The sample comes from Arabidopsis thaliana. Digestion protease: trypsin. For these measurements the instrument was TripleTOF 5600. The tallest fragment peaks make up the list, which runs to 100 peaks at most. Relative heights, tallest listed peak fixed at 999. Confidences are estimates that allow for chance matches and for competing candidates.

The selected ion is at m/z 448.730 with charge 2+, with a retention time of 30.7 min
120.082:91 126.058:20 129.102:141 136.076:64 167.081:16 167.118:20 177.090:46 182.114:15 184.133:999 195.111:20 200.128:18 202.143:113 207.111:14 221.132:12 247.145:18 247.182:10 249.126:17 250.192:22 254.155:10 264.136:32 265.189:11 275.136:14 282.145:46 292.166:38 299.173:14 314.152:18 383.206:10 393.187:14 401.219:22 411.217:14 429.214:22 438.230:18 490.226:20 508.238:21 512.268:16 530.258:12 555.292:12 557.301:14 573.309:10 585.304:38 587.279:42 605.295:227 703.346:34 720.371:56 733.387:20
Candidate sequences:
1. YKPPSFTG (prob. 0.99)
Modified residues: none; Theoretical neutral mass: 895.4440 Da; Matched intensity: 33%; Backbone bonds with an ion: 6 of 7; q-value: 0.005; Protein: Ribulose bisphosphate carboxylase small subunit 1A, chloroplastic (RBCS-1A, P10795)
Labelled peaks: 120.08 [imm(F)], 136.08 [imm(Y)], 177.09 [y2], 264.14 [internal PPS-H2O], 275.14 [b2-NH3], 282.15 [internal PPS], 292.17 [b2], 411.22 [b7^2], 429.21 [internal PPSF], 490.23 [y5-H2O], 508.24 [y5], 555.29 [b5-H2O], 573.31 [b5], 587.28 [y6-H2O], 605.30 [y6], 703.35 [b6-NH3], 720.37 [b6], 733.39 [y7]